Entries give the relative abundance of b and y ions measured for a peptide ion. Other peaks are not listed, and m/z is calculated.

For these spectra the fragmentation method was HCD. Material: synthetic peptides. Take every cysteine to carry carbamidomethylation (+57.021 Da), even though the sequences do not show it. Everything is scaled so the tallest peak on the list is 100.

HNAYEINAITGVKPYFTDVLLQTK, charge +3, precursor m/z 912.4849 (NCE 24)
252.109; 78 = b2,
457.212; 26 = b8++,
486.210; 15 = b4,
564.278; 21 = b10++,
726.909; 32 = y12++,
836.428; 17 = b15++,
1026.500; 16 = b9,
1061.101; 18 = y19++,
1124.076; 40 = b20++,
1184.569; 19 = b11,
1207.154; 35 = y21++,
1242.673; 77 = y22++,
1283.638; 51 = b12,
1299.694; 79 = y23++,
1324.715; 100 = y11,
1452.810; 23 = y12,
1709.947; 16 = y15

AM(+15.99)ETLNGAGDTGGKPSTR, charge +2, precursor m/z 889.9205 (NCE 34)
175.119; 17 = y1,
219.080; 39 = b2,
348.122; 20 = b3,
449.170; 22 = b4,
460.251; 100 = y4,
588.346; 7 = y5,
609.297; 12 = y13++,
645.368; 5 = y6,
665.839; 4 = y14++,
702.389; 24 = y7,
733.319; 4 = b7,
780.884; 5 = y16++,
803.437; 75 = y8,
918.464; 13 = y9,
975.485; 62 = y10,
1046.522; 30 = y11,
1103.544; 74 = y12,
1217.587; 74 = y13,
1330.671; 30 = y14,
1431.719; 13 = y15,
1560.761; 5 = y16

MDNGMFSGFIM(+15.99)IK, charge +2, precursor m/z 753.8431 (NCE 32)
147.113; 19 = y1,
247.075; 40 = b2,
260.197; 19 = y2,
361.118; 14 = b3,
407.232; 69 = y3,
418.139; 48 = b4,
520.316; 26 = y4,
549.180; 5 = b5,
667.385; 11 = y5,
724.406; 51 = y6,
811.438; 85 = y7,
958.507; 100 = y8,
1089.547; 14 = y9,
1146.569; 19 = y10,
1260.612; 7 = y11,
1375.638; 6 = y12

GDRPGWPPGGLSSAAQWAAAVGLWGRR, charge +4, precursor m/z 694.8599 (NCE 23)
175.119; 3 = y1,
329.157; 3 = b3,
335.159; 5 = b6++,
383.685; 36 = b7++,
422.251; 2 = y7++,
432.212; 8 = b8++,
457.770; 1 = y8++,
460.722; 3 = b9++,
481.265; 1 = y13+++,
483.231; 1 = b5,
489.233; 7 = b10++,
493.288; 1 = y9++,
528.807; 2 = y10++,
533.955; 2 = y15+++,
545.775; 19 = b11++,
562.966; 2 = y16+++,
589.291; 9 = b12++,
600.660; 1 = y17+++,
619.667; 1 = y18+++,
621.846; 6 = y11++,
632.807; 3 = b13++,
668.326; 6 = b14++,
669.310; 68 = b6,
671.026; 4 = y20+++,
685.876; 11 = y12++,
703.376; 100 = y21+++,
721.394; 16 = y13++,
756.913; 10 = y14++,
765.403; 2 = y22+++,
767.873; 2 = b16++,
784.410; 1 = y23+++,
800.429; 17 = y15++,
843.945; 35 = y16++,
900.487; 4 = y17++,
920.437; 3 = b9,
928.998; 7 = y18++,
957.508; 11 = y19++,
977.459; 4 = b10,
1006.035; 32 = y20++,
1054.561; 2 = y21++,
1090.543; 3 = b11

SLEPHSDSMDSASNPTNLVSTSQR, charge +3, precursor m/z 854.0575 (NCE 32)
175.119; 18 = y1,
201.123; 19 = b2,
303.178; 5 = y2,
330.166; 5 = b3,
390.210; 13 = y3,
491.257; 17 = y4,
550.222; 5 = b10++,
551.796; 27 = y10++,
564.278; 8 = b5,
578.289; 93 = y5,
593.738; 8 = b11++,
629.256; 3 = b12++,
651.310; 4 = b6,
677.358; 93 = y6,
766.337; 9 = b7,
778.320; 5 = b15++,
790.442; 39 = y7,
853.369; 8 = b8,
904.485; 45 = y8,
984.409; 7 = b9,
1005.532; 25 = y9,
1099.436; 17 = b10,
1102.585; 100 = y10,
1186.468; 6 = b11,
1216.628; 9 = y11,
1257.505; 14 = b12,
1303.660; 10 = y12,
1344.537; 10 = b13,
1458.580; 24 = b14

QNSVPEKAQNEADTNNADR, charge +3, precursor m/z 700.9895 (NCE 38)
175.119; 70 = y1,
243.109; 42 = b2,
330.141; 29 = b3,
475.226; 21 = y4,
589.269; 23 = y5,
690.317; 100 = y6,
723.832; 32 = y13++,
788.353; 18 = y14++,
805.344; 95 = y7,
836.880; 45 = y15++,
876.381; 88 = y8,
1005.423; 45 = y9,
1119.466; 56 = y10,
1247.525; 34 = y11,
1318.562; 68 = y12

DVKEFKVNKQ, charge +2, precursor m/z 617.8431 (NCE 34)
147.076; 68 = y1,
215.103; 12 = b2,
275.171; 35 = y2,
343.198; 9 = b3,
382.227; 1 = y6++,
389.214; 30 = y3,
472.240; 41 = b4,
480.761; 1 = b8++,
488.283; 19 = y4,
510.795; 100 = y8++,
544.809; 33 = b9++,
560.330; 42 = y9++,
616.378; 25 = y5,
619.309; 14 = b5,
747.404; 17 = b6,
763.446; 46 = y6,
846.472; 12 = b7,
892.489; 59 = y7,
960.515; 9 = b8,
1020.584; 21 = y8,
1088.610; 7 = b9

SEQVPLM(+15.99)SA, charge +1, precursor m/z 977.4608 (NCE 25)
217.082; 1 = b2,
324.122; 5 = y3,
345.140; 7 = b3,
437.206; 1 = y4,
444.209; 5 = b4,
534.259; 100 = y5,
541.262; 2 = b5,
633.328; 6 = y6,
654.346; 2 = b6,
761.386; 2 = y7,
801.381; 6 = b7,
888.413; 3 = b8

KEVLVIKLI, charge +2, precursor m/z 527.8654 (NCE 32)
132.102; 17 = y1,
245.186; 63 = y2,
258.145; 19 = b2,
357.213; 29 = b3,
373.281; 40 = y3,
462.318; 50 = b8++,
470.297; 28 = b4,
486.365; 23 = y4,
569.366; 67 = b5,
585.433; 11 = y5,
682.450; 100 = b6,
698.517; 16 = y6,
797.586; 16 = y7,
810.545; 42 = b7,
923.629; 8 = b8,
926.628; 14 = y8

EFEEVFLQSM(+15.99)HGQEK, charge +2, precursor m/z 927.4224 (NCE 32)
147.113; 8 = y1,
276.155; 8 = y2,
277.118; 58 = b2,
404.214; 1 = y3,
406.161; 62 = b3,
461.235; 41 = y4,
535.203; 60 = b4,
537.256; 7 = y9++,
598.294; 48 = y5,
610.790; 16 = y10++,
634.272; 27 = b5,
660.324; 10 = y11++,
724.846; 9 = y12++,
745.330; 15 = y6,
781.340; 13 = b6,
789.367; 6 = y13++,
832.362; 59 = y7,
862.901; 3 = y14++,
894.424; 5 = b7,
960.420; 42 = y8,
1073.504; 62 = y9,
1109.515; 2 = b9,
1220.573; 100 = y10,
1319.641; 25 = y11,
1393.609; 2 = b11,
1448.684; 13 = y12,
1577.726; 6 = y13

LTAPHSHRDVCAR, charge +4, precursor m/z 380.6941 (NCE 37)
175.119; 33 = y1,
215.139; 2 = b2,
246.156; 3 = y2,
379.849; 24 = y9+++,
388.695; 3 = y6++,
406.187; 4 = y3,
412.200; 8 = y10+++,
457.225; 21 = y7++,
500.741; 100 = y8++,
505.255; 35 = y4,
569.270; 68 = y9++,
617.797; 49 = y10++,
620.282; 18 = y5

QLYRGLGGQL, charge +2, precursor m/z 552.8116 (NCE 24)
132.102; 43 = y1,
242.150; 14 = b2,
260.160; 5 = y2,
317.182; 4 = y3,
374.203; 7 = y4,
405.213; 1 = b3,
423.235; 5 = b8++,
487.264; 24 = b9++,
544.309; 100 = y6,
561.314; 4 = b4,
700.410; 5 = y7,
731.420; 11 = b6,
788.441; 7 = b7,
845.463; 13 = b8,
863.473; 28 = y8,
973.521; 13 = b9,
976.557; 4 = y9